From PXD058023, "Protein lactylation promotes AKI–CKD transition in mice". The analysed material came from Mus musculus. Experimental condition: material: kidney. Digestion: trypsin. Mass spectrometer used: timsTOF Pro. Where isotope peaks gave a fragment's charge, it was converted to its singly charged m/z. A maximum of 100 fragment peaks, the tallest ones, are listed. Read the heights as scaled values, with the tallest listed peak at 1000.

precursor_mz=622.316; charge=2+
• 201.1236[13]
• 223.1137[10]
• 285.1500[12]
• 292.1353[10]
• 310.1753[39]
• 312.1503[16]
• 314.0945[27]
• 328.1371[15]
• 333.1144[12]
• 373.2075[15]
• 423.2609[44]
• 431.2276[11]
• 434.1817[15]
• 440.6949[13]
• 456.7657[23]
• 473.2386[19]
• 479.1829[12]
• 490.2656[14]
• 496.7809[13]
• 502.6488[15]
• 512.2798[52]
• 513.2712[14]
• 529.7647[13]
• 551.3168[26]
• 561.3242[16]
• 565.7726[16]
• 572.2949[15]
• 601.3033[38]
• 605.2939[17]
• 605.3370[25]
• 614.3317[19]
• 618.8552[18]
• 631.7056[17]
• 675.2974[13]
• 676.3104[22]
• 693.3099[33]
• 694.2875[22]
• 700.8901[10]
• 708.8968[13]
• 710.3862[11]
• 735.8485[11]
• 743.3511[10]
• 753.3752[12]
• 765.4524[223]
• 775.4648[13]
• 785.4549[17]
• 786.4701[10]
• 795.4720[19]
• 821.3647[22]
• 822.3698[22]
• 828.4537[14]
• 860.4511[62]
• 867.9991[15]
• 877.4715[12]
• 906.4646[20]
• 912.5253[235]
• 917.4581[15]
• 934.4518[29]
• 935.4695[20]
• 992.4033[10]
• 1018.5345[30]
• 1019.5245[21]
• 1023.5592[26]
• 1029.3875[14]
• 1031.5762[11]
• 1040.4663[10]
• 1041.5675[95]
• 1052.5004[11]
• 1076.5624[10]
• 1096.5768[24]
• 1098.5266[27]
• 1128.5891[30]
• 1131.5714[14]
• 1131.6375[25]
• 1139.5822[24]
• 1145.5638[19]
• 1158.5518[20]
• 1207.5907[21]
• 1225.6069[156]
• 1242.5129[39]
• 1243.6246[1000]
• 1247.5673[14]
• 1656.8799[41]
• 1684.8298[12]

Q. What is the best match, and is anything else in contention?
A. {"DSEFK[+86.0368]QIYK": "strong"}

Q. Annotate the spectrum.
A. y2 = 310.1753, b3-H2O = 314.0945, y3 = 423.2609, y6^2 = 456.7657, b4 = 479.1829, int. FK[+86.0368]Q = 490.2656, y7-H2O^2 = 512.2798, y4 = 551.3168, b5-H2O = 675.2974, b5 = 693.3099, y5 = 765.4524, b6 = 821.3647, b6 13C = 822.3698, y6 = 912.5253, b7 = 934.4518, y7-H2O = 1023.5592, y7 = 1041.5675, y8 = 1128.5891, prec = 1243.6246

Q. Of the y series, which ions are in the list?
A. y2, y3, y4, y5, y6, y7 and y8.

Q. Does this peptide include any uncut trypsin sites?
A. No, none.

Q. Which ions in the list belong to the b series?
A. b4, b5, b6 and b7.

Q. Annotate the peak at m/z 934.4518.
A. The ion b7 accounts for m/z 934.4518: the first 7 residues (DSEFKQI), charge 1+.